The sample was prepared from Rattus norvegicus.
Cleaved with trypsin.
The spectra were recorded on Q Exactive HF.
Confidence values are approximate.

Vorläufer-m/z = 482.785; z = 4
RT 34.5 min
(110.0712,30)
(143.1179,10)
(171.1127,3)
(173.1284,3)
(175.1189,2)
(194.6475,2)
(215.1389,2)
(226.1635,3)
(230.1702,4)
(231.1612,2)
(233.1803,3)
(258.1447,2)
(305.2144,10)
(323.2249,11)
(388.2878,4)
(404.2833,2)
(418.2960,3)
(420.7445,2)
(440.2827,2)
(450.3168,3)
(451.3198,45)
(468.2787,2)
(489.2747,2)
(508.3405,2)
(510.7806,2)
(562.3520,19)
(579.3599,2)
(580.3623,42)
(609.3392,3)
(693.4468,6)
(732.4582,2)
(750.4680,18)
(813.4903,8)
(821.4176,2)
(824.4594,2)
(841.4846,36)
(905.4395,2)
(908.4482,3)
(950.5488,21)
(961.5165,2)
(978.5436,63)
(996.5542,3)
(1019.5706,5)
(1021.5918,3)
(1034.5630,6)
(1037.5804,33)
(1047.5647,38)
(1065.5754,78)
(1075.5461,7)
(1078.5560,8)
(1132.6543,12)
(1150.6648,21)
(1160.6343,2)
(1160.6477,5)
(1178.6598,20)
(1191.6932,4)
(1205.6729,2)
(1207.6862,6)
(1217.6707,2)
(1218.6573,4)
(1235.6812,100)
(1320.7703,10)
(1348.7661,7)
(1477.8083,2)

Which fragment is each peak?
1235.6812  b9
1065.5754  b7
978.5436  b6
451.3198  y1
580.3623  y2
1047.5647  b7-H2O
841.4846  b5
1037.5804  a7
110.0712  imm(H)
950.5488  a6
1150.6648  a8
1178.6598  b8
562.3520  y2-H2O
750.4680  y4
305.2144  whole tag
1320.7703  a10
143.1179  internal-LG-CO
813.4903  a5
1348.7661  b10
693.4468  y3
1207.6862  a9
1160.6477  b8-H2O
1218.6573  b9-NH3
609.3392  b9-H2O++
171.1127  internal-LG
226.1635  y1++
732.4582  y4-H2O
961.5165  b6-NH3
1217.6707  b9-H2O
258.1447  internal-SLG
231.1612  b1++
1477.8083  b11
824.4594  b5-NH3

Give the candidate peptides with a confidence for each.
[TMTpro]-RPGPEHSLGLEK[TMTpro] [almost certain]

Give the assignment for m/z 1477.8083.
mz=1477.8083; ion=b11; description=the first 11 residues (RPGPEHSLGLE), charge 1+